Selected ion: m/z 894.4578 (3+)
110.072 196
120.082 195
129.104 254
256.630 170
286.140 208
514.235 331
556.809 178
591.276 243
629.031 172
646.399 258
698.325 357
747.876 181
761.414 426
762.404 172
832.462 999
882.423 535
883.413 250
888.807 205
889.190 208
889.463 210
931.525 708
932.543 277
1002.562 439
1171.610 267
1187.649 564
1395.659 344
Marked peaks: 646.399 y6 | 761.414 y7 | 832.462 y8 | 931.525 y9 | 1002.562 y10 | 1187.649 y12 | 882.423 b8 | 591.276 b11 2+ | 1395.659 b13 | 698.325 b13 2+ | 747.876 b14 2+ | 556.809 y11-H2O 2+ | 286.140 internal AVD | 514.235 internal PMAVD | 110.072 imm. H | 120.082 imm. F
Putative peptide: FSHPGNELPMAVDVGQAVADTLAVSR
Confidence: fairly confident, 90%
Competing matches: none close
Mods: none
Theoretical neutral mass: 2680.3279 Da
Intensity explained: 74%
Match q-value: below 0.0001

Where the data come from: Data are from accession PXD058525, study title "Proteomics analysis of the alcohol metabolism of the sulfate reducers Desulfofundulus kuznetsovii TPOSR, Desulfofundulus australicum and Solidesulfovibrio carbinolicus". Conditions of this sample: material: cells; genotype: wild type; treatment: electron donor: ethanol; dose: 20 mM; medium: sulfate basal medium with cobalt and vitamin B12; time: mid-exponential phase. The digest was prepared with trypsin. MS instrument: Orbitrap Exploris 480 | fragmentation: HCD.